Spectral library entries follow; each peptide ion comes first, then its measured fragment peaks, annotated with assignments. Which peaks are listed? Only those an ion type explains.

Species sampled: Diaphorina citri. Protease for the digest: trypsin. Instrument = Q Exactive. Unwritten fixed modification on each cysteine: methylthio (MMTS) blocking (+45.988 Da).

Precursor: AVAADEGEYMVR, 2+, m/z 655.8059
add_peak(1140.497, 0.50)(y10)  add_peak(1069.455, 0.34)(y9)  add_peak(998.420, 0.47)(y8)  add_peak(883.397, 0.36)(y7)
add_peak(865.390, 0.07)(y7-18)  add_peak(754.354, 0.44)(y6)  add_peak(697.333, 0.07)(y5)  add_peak(568.288, 0.17)(y4)
add_peak(405.228, 0.11)(y3)  add_peak(316.113, 0.05)(internal-ADE)  add_peak(313.188, 0.06)(b4)  add_peak(302.098, 0.03)(internal-DEG)
add_peak(274.185, 0.07)(y2)  add_peak(258.108, 0.14)(internal-AAD)  add_peak(257.162, 0.05)(y2-17)  add_peak(245.077, 0.13)(internal-DE)
add_peak(242.149, 0.46)(b3)  add_peak(217.081, 0.06)(internal-DE-28)  add_peak(187.071, 0.04)(internal-AD)  add_peak(175.119, 0.21)(y1)
add_peak(171.112, 0.74)(b2)  add_peak(143.118, 1.00)(a2)  add_peak(143.081, 0.14)(internal-AA)  add_peak(136.075, 0.07)(immonium Y)
add_peak(115.087, 0.16)(internal-AA-28)
Conf.: 0.99

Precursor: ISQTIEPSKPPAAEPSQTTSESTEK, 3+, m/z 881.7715
add_peak(1659.765, 0.56)(y16)  add_peak(1562.718, 0.14)(y15)  add_peak(1465.662, 0.08)(y14)  add_peak(1449.751, 0.20)(b14)
add_peak(1323.589, 0.18)(y12)  add_peak(1194.549, 0.98)(y11)  add_peak(1176.531, 0.10)(y11-18)  add_peak(1158.062, 0.27)(y22^2)
add_peak(1097.491, 0.11)(y10)  add_peak(1051.007, 0.37)(y20^2)  add_peak(1042.485, 0.33)(y20-17^2)  add_peak(1041.997, 0.64)(y20-18^2)
add_peak(1010.474, 0.11)(y9)  add_peak(986.478, 1.00)(y19^2)  add_peak(977.963, 0.12)(y19-17^2)  add_peak(977.471, 0.07)(y19-18^2)
add_peak(894.439, 0.10)(y17^2)  add_peak(830.390, 0.89)(y16^2)  add_peak(821.378, 0.09)(y16-18^2)  add_peak(781.355, 0.16)(y7)
add_peak(680.310, 0.14)(y6)  add_peak(672.360, 0.10)(b6)  add_peak(654.349, 0.10)(b6-18)  add_peak(597.778, 0.61)(y11^2)
add_peak(589.264, 0.08)(y11-17^2)  add_peak(543.310, 0.11)(b5)  add_peak(525.301, 0.23)(b5-18)  add_peak(515.318, 0.11)(a5)
add_peak(466.231, 0.17)(internal-PPAAE)  add_peak(464.237, 0.11)(y4)  add_peak(442.229, 0.08)(internal-EPSK)  add_peak(430.229, 0.28)(b4)
add_peak(412.219, 0.43)(b4-18)  add_peak(344.181, 0.10)(internal-TIE)  add_peak(329.182, 0.09)(b3)  add_peak(317.145, 0.09)(internal-SQT)
add_peak(313.186, 0.49)(internal-PSK)  add_peak(313.152, 0.09)(internal-PSQ)  add_peak(311.171, 0.13)(b3-18)  add_peak(299.134, 0.21)(internal-SQT-18)
add_peak(230.113, 0.07)(internal-QT)  add_peak(216.134, 0.27)(internal-SK)  add_peak(216.098, 0.16)(internal-SQ)  add_peak(215.139, 0.08)(internal-TI)
add_peak(212.103, 0.11)(internal-QT-18)  add_peak(187.144, 0.10)(internal-TI-28)  add_peak(185.092, 0.08)(internal-PS)
Conf.: 0.99

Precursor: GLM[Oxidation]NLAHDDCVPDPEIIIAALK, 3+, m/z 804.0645
add_peak(1231.497, 0.59)(b11)  add_peak(1179.706, 0.82)(y11)  add_peak(1167.496, 0.27)(b11-64)  add_peak(1132.426, 0.89)(b10)
add_peak(1104.432, 0.12)(a10)  add_peak(1082.642, 0.27)(y10)  add_peak(1068.427, 0.21)(b10-64)  add_peak(983.430, 0.26)(b9)
add_peak(967.622, 1.00)(y9)  add_peak(919.424, 0.11)(b9-64)  add_peak(870.562, 0.16)(y8)  add_peak(753.369, 0.15)(b7)
add_peak(741.524, 0.37)(y7)  add_peak(665.353, 0.24)(internal-PDPEII)  add_peak(628.438, 0.40)(y6)  add_peak(590.354, 0.36)(y11^2)
add_peak(552.263, 0.26)(internal-PDPEI)  add_peak(528.245, 0.10)(b5-17)  add_peak(515.358, 0.23)(y5)  add_peak(484.313, 0.66)(y9^2)
add_peak(453.272, 0.17)(internal-PEII)  add_peak(439.179, 0.13)(internal-PDPE)  add_peak(402.270, 0.20)(y4)  add_peak(368.120, 0.16)(internal-HDD)
add_peak(340.188, 0.42)(internal-PEI)  add_peak(331.234, 0.15)(y3)  add_peak(243.134, 0.18)(internal-EI)  add_peak(227.103, 0.50)(internal-PE)
add_peak(215.139, 0.18)(internal-EI-28)  add_peak(213.087, 0.75)(internal-PD)  add_peak(199.107, 0.26)(internal-PE-28)  add_peak(185.092, 0.38)(internal-PD-28)
add_peak(171.113, 0.12)(b2)
Conf.: 0.98